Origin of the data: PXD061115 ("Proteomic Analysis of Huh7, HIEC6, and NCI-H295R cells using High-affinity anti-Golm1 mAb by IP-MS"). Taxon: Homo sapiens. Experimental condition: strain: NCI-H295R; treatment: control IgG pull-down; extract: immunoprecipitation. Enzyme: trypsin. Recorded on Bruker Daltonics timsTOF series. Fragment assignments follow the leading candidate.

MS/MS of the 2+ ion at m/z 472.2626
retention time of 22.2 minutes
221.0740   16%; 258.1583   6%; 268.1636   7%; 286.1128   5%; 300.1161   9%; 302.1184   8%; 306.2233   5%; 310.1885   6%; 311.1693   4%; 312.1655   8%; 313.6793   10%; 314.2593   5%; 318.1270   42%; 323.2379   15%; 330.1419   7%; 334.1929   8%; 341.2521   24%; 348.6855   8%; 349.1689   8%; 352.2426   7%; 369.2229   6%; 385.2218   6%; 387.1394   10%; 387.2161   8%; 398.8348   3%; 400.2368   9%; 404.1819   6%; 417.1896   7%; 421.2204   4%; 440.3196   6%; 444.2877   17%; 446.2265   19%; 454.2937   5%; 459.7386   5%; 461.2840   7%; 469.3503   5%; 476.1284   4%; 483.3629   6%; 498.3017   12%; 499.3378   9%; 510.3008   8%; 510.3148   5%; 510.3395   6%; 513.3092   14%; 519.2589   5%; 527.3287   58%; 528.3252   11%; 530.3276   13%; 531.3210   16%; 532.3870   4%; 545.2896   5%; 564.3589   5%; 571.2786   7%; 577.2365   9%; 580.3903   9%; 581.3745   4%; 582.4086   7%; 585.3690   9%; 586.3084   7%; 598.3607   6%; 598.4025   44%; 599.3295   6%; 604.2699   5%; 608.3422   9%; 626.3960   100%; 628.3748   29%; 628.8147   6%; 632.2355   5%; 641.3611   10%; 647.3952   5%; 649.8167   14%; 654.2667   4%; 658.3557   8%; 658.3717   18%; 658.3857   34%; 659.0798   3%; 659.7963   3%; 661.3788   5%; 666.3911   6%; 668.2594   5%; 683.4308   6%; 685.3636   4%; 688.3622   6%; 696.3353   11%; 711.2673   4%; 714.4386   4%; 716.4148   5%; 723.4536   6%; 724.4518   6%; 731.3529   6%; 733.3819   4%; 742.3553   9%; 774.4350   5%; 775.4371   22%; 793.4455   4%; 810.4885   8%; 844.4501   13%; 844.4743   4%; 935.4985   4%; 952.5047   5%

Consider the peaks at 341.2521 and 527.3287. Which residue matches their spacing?
The residue matching the gap of 186.0766 is tryptophan (W), residue mass 186.0793.

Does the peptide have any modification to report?
No.

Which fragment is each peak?
* 221.0740 = y2 +SD
* 318.1270 = y3 +P
* 417.1896 = y4 +V
* 341.2521 = b3 +KLV
* 527.3287 = b4 +W
* 626.3960 = b5 +V
* 723.4536 = b6 +P
* 810.4885 = b7 +S
* 300.1161 = y3-H2O
* 323.2379 = b3-H2O
* 510.3008 = b4-NH3
* 793.4455 = b7-NH3
* 499.3378 = a4
* 598.4025 = a5
* 385.2218 = int VWV
* 498.3017 = int LVWV

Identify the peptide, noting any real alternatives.
KLVWVPSD (probable)

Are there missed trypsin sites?
The enzyme failed to cut after K1, giving a count of 1.

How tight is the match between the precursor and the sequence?
That is an error of -7.2 ppm, since the calculated m/z is 472.2660.

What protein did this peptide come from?
Myosin-9 (MYH9, P35579), residues 30 to 37.

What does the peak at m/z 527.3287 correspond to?
m/z 527.3287 is labelled b4, which refers to the first 4 residues (KLVW), charge 1+.